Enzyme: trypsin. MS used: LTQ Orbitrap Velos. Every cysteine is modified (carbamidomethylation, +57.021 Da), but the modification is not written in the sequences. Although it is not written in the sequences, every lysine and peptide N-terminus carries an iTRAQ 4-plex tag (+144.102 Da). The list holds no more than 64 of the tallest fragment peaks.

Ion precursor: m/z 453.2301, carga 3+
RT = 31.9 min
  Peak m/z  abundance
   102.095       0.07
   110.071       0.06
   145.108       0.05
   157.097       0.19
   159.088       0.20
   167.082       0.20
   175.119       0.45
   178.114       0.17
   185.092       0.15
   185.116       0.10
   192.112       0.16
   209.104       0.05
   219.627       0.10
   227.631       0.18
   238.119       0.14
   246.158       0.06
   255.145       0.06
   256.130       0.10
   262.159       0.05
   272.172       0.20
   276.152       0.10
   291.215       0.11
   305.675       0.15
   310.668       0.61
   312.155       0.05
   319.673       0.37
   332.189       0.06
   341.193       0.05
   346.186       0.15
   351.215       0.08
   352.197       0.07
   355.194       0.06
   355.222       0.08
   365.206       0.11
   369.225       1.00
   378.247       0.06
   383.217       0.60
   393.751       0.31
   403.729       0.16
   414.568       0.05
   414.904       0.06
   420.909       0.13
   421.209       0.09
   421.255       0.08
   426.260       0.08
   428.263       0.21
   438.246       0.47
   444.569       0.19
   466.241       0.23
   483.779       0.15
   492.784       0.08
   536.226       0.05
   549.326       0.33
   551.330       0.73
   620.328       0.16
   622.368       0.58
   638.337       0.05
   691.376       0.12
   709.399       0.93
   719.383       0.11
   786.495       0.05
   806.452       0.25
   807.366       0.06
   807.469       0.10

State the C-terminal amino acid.
Arginine (R)

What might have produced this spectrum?
THAPSALS[Phospho]PPR
Estimated confidence: 99%

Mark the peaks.
imm. H = 110.07 | tag ion = 145.11 | int. PS-CO = 157.10 | int. PS-H2O = 167.08 | y1 = 175.12 | int. PS = 185.09 | y3^2+ = 185.12 | b2^2+ = 192.11 | int. HA = 209.10 | y4-H3PO4^2+ = 219.63 | b3^2+ = 227.63 | int. APS-H2O = 238.12 | b1 = 246.16 | y2-NH3 = 255.15 | int. APS = 256.13 | y2 = 272.17 | b5-H2O^2+ = 310.67 | b5^2+ = 319.67 | b6-H2O^2+ = 346.19 | y3-H2O = 351.22 | y3-NH3 = 352.20 | b6^2+ = 355.19 | a2 = 355.22 | b2-H2O = 365.21 | y3 = 369.23 | b2 = 383.22 | y8-H3PO4^2+ = 403.73 | a3 = 426.26 | y4-H3PO4 = 438.25 | y4 = 536.23 | y5-H3PO4 = 551.33 | b5-H2O = 620.33 | y6-H3PO4 = 622.37 | b5 = 638.34 | y8-H3PO4 = 806.45 | y8-H3PO4 13C = 807.47

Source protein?
Trinucleotide repeat-containing gene 18 protein (TNRC18, O15417), residues 1533 to 1543.